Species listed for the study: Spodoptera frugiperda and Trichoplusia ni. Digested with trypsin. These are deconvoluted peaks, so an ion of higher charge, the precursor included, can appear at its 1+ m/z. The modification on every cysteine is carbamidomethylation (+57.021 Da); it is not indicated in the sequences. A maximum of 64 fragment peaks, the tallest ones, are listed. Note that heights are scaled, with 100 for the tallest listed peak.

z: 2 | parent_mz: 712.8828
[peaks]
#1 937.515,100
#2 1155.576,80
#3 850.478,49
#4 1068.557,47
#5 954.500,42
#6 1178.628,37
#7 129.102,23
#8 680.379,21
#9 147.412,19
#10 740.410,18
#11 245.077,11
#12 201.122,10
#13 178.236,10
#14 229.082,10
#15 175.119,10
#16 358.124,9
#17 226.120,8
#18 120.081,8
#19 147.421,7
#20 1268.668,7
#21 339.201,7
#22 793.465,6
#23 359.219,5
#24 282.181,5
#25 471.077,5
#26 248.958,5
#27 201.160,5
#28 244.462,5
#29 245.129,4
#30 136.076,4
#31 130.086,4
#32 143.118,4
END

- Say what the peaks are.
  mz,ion
129.102,a2
136.076,Imm-Y
175.119,y1
201.122,internal LS
339.201,b4-H2O
680.379,y6
793.465,y7
850.478,y8
937.515,y9
1068.557,y10
1155.576,y11
1268.668,y12

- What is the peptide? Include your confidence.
  GVLSMSGLSYGVVR
Confidence: near certain, 99%

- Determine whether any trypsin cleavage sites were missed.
  Missed sites: 0.

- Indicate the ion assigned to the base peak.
  m/z 937.515 is due to y9, that is, the last 9 residues (SGLSYGVVR), charge 1+.